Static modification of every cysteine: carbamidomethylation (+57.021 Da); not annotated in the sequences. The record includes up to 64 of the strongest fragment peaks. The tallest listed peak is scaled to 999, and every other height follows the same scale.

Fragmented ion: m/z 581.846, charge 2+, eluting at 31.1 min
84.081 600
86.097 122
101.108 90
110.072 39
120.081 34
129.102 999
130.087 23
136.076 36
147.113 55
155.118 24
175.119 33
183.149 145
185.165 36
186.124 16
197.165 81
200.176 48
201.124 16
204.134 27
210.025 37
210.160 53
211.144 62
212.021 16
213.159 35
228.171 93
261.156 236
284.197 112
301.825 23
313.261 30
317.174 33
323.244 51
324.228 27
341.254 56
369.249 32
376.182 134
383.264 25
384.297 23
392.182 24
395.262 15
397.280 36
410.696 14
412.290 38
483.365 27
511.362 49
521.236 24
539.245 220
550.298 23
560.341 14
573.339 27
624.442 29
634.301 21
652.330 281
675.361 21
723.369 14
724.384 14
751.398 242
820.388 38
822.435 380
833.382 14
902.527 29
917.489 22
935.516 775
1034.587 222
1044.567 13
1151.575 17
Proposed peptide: KVLAVLYDGGK (99%)
PTMs: none
Molecular formula: C54H91N13O15
Explained intensity: 88%
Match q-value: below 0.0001
Protein match: Formate dehydrogenase (SMACR_02657, A0A8S9A2M9)
Precursor neutral mass: 1161.677 Da
Peptide ends: one end was not made by the enzyme
Annotated peaks:
y1 147.113
y2 204.134
y3 261.156
y4 376.182
y5 539.245
y6 652.330
y7 751.398
y8 822.435
y9 935.516
y10 1034.587
b2 228.171
b3 341.254
b4 412.290
b5 511.362
b6 624.442
b8 902.527
y1-18 129.102
y1-17 130.087
y2-18 186.124
y5-18 521.236
b2-18 210.160
b2-17 211.144
b3-18 323.244
b3-17 324.228
b4-17 395.262
a1 101.108
a2 200.176
a3 313.261
a4 384.297
a5 483.365
internal-VL-28 185.165
internal-VL 213.159
internal-VLA 284.197
internal-VLAV 383.264
internal-LYD 392.182
internal-LAVL 397.280
imm. K-17 84.081
imm. L/I 86.097
imm. Y 136.076

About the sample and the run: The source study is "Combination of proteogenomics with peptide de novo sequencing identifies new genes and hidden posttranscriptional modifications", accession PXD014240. Species sampled: Sordaria macrospora. Sample conditions: strain: R19027 (wild type); genotype: wild type; genome: PRJNA391581; material: mycelium; time: 7 days; medium: BMM liquid medium; method: trypsin digestion, pH 8. Protein cleavage by trypsin.